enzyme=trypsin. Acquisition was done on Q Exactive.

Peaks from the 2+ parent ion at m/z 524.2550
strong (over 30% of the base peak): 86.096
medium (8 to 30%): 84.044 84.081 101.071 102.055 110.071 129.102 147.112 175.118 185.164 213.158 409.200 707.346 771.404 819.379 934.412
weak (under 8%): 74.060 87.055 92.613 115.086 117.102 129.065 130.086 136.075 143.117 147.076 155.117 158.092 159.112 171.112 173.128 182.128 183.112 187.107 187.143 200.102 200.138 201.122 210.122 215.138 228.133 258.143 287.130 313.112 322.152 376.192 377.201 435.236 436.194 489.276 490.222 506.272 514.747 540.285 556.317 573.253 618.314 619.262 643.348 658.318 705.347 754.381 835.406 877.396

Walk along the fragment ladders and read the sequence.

The precursor sits at m/z 524.2550 with charge 2+, so the neutral mass is 1046.495 Da.

y series (read from the C-terminus; start 19.018, water plus a proton):
y1 175.118: +156.100 = R
y3 376.192: +201.074 = possibly N + S (order not shown)
y4 489.276: +113.084 = L/I
y5 618.314: +129.038 = E
y6 705.347: +87.033 = S
y8 877.396: +172.049 = possibly D + G (order not shown)
y9 934.412: +57.016 = G
Subtract the last y ion from the whole peptide (MH+): 113.09 = L/I

With a proton (1.007) as the starting point, the b ladder from the N-terminus reads:
b2 171.112: +170.105 = possibly A + V, or G + L/I (order not shown)
b3 228.133: +57.021 = G

Joining the ladders at b 228.133 and y 705.347: 115.03 = D

Partial sequence: LGGDSEL<gap 201.074>R. Each L may be isoleucine.

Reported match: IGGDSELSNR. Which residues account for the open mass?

Gap 201.074 -> SN (201.075)
Whole peptide: calculated 1046.499 Da, measured 1046.495.

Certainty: 0.99
Peak labels: {"84.044": "imm(E-H2O)", "86.096": "imm(L/I)", "87.055": "imm(N)", "102.055": "imm(E)", "143.117": "a2", "158.092": "y1-NH3", "171.112": "b2", "175.118": "y1", "200.138": "a3", "210.122": "b3-H2O", "228.133": "b3", "376.192": "y3", "489.276": "y4", "618.314": "y5", "705.347": "y6", "877.396": "y8", "934.412": "y9"}
Probable co-eluting peptide: IVQSNAIM[+15.9949]R (2+, m/z 524.28): b2 213.158, y2 322.152, y3 435.236, y4 506.272, y6 707.346, y7 835.406